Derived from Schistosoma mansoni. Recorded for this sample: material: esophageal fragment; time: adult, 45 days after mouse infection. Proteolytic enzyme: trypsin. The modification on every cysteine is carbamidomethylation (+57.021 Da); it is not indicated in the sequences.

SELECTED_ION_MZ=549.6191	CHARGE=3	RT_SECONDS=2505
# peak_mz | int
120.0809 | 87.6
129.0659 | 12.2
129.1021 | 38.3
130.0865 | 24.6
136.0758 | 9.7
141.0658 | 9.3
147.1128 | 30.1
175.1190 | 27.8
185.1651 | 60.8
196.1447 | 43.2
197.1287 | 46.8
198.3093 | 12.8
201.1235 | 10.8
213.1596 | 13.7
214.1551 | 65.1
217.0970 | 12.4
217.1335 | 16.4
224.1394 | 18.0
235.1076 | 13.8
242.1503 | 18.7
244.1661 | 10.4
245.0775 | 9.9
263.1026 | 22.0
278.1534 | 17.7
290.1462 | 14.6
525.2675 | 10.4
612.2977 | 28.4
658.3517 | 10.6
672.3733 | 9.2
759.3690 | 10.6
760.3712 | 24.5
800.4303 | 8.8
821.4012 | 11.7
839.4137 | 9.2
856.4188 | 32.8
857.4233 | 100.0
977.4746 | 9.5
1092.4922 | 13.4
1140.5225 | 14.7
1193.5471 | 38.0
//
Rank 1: VIQLTDEERDGIMK
Match probability: 0.90
Molecular formula: C69H119N19O25S; Monoisotopic mass: 1645.8345 Da; Intensity explained: 25%; Bond coverage: 6 of 13; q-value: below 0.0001; Source protein: Putative cytoplasmic dynein intermediate chain 2, (Dhic-2) (G4VPU8); Protein positions: 216-229; Organism: Schistosoma mansoni; Precursor neutral mass: 1645.835 Da
Identified fragments:
mz,ion
129.10,y1-H2O
130.09,y1-NH3
147.11,y1
185.17,a2
213.16,b2
278.15,y2
977.47,y8
1092.49,y9
1193.55,y10